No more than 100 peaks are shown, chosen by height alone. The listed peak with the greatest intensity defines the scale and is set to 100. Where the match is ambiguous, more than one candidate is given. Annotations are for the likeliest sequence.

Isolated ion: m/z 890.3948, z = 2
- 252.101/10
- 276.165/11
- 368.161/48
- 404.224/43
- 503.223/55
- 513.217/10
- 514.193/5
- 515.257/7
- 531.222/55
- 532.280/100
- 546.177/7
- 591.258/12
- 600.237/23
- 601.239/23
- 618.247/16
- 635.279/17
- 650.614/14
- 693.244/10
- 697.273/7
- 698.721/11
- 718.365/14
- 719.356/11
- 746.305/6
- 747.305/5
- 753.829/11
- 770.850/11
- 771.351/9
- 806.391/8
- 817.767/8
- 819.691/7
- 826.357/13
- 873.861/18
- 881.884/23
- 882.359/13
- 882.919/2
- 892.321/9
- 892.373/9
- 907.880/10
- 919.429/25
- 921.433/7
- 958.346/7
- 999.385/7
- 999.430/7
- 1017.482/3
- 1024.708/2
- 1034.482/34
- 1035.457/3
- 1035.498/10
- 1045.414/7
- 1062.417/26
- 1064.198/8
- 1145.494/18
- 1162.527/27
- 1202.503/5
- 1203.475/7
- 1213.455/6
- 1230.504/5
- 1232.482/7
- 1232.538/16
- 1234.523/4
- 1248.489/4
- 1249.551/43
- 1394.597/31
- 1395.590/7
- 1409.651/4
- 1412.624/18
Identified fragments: y2 at 276.17, y3 at 404.22, y4 at 532.28, y5 at 718.37, y7 at 919.43, y8 at 1034.48, y9 at 1162.53, y10 at 1249.55, y11 at 1412.62, y12++ at 770.85, b3 at 368.16, b4 at 531.22, b5 at 618.25, b6 at 746.31, b9 at 1062.42, b10 at 1248.49, y4-NH3 at 515.26, y9-NH3 at 1145.49, y10-NH3 at 1232.54, y11-H2O at 1394.60, y13-NH3++ at 826.36, b4-H2O at 513.22, b4-NH3 at 514.19, b5-H2O at 600.24, b8-NH3 at 958.35, b10-H2O at 1230.50, a4 at 503.22, precursor-NH3++ at 881.88, b6 isotope at 747.31, y12++ isotope at 771.35, y11-H2O isotope at 1395.59
ID: [-17.0265]-QQQYSQDNSWQQTR
Estimated confidence: 90%
Lower-ranked matches: none found
Calculated monoisotopic mass: 1778.7608 Da
Error: +8.0 ppm
Explained intensity: 70%
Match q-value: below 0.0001
Precursor neutral mass: 1778.775 Da
Residues the ladder does not order: Q1-Q2, N8-S9, T13-R14

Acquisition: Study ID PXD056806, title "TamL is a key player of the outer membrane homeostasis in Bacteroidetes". Sample species: Flavobacterium johnsoniae. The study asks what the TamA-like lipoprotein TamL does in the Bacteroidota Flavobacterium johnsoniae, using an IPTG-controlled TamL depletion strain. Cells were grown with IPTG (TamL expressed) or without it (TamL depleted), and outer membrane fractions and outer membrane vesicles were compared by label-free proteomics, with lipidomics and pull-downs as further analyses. Digested with trypsin. Which instrument? timsTOF Pro.